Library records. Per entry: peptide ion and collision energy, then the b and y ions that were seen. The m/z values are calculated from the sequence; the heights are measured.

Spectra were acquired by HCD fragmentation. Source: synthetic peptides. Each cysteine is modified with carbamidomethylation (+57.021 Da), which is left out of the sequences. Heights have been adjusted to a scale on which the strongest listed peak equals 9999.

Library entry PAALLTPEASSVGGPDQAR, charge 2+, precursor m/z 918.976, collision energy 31
    [169.097]=1800 = b2
    [175.119]=400 = y1
    [240.134]=7099 = b3
    [246.156]=100 = y2
    [353.218]=5600 = b4
    [374.215]=1899 = y3
    [466.302]=2099 = b5
    [567.350]=1300 = b6
    [586.294]=200 = y5
    [635.805]=500 = y13++
    [643.316]=400 = y6
    [686.329]=200 = y14++
    [700.337]=1300 = y7
    [799.406]=400 = y8
    [886.438]=600 = y9
    [973.470]=1100 = y10
    [1044.507]=1000 = y11
    [1173.549]=400 = y12
    [1270.602]=9999 = y13
    [1371.650]=3200 = y14
    [1484.734]=1300 = y15
    [1597.818]=200 = y16

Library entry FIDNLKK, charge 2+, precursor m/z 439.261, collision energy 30
    [147.113]=500 = y1
    [261.160]=1400 = b2
    [275.208]=100 = y2
    [365.727]=100 = y6++
    [376.187]=600 = b3
    [502.335]=1500 = y4
    [617.362]=9999 = y5
    [730.446]=1999 = y6

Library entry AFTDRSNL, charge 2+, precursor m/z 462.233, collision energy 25
    [132.102]=300 = y1
    [219.113]=1999 = b2
    [320.160]=300 = b3
    [353.180]=200 = y6++
    [396.685]=200 = b7++
    [426.714]=600 = y7++
    [489.278]=300 = y4
    [591.289]=100 = b5
    [604.305]=1200 = y5
    [678.321]=100 = b6
    [705.353]=9999 = y6
    [792.363]=800 = b7
    [852.421]=400 = y7

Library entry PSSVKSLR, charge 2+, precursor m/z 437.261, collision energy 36
    [175.119]=4199 = y1
    [185.092]=1200 = b2
    [288.203]=400 = y2
    [345.219]=800 = y6++
    [375.235]=2500 = y3
    [388.735]=1500 = y7++
    [503.330]=4499 = y4
    [602.398]=1899 = y5
    [689.430]=5097 = y6
    [776.462]=9999 = y7

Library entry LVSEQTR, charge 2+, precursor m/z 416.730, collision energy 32
    [175.119]=500 = y1
    [213.160]=700 = b2
    [276.167]=200 = y2
    [404.225]=900 = y3
    [533.268]=500 = y4
    [620.300]=9999 = y5
    [719.368]=1700 = y6

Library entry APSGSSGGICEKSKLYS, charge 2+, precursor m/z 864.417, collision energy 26
    [169.097]=600 = b2
    [313.151]=400 = b4
    [400.183]=500 = b5
    [487.215]=500 = b6
    [510.292]=200 = y4
    [597.324]=600 = y5
    [664.829]=400 = y12++
    [673.822]=3401 = b14++
    [714.342]=800 = b9
    [725.419]=300 = y6
    [730.364]=7299 = b15++
    [736.856]=600 = y14++
    [780.372]=1300 = y15++
    [811.896]=9999 = b16++
    [828.898]=1800 = y16++
    [874.372]=600 = b10
    [1003.415]=400 = b11
    [1014.492]=800 = y8
    [1131.510]=400 = b12
    [1218.542]=300 = b13
    [1328.651]=400 = y12
    [1559.737]=400 = y15

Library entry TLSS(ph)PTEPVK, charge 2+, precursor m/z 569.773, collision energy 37
    [147.113]=6098 = y1
    [215.139]=3899 = b2
    [246.181]=1100 = y2
    [343.234]=9999 = y3
    [472.277]=1000 = y4
    [573.324]=1100 = y5
    [670.377]=4599 = y6
    [924.407]=1000 = y8

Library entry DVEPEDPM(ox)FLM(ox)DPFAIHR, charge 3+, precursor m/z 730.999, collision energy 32
    [175.119]=2099 = y1
    [215.103]=7597 = b2
    [312.178]=3200 = y2
    [344.145]=1300 = b3
    [370.714]=1999 = y6++
    [425.262]=1500 = y3
    [428.227]=200 = y7++
    [496.299]=1999 = y4
    [501.745]=400 = y8++
    [558.287]=300 = y9++
    [631.821]=400 = y10++
    [643.367]=1100 = y5
    [705.339]=400 = y11++
    [740.420]=9999 = y6
    [753.865]=4299 = y12++
    [811.379]=600 = y13++
    [855.447]=1999 = y7
    [875.900]=200 = y14++
    [924.426]=1700 = y15++
    [988.948]=100 = y16++
    [1002.483]=1600 = y8
    [1115.567]=900 = y9
    [1262.635]=700 = y10
    [1506.723]=200 = y12

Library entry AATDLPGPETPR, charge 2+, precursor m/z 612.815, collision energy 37
    [143.081]=1100 = b2
    [175.119]=200 = y1
    [244.129]=400 = b3
    [272.172]=500 = y2
    [359.156]=1000 = b4
    [373.219]=700 = y3
    [377.198]=1000 = y7++
    [472.240]=200 = b5
    [599.315]=600 = y5
    [656.336]=1200 = y6
    [753.389]=9999 = y7
    [866.473]=600 = y8
    [981.500]=400 = y9
    [1082.548]=200 = y10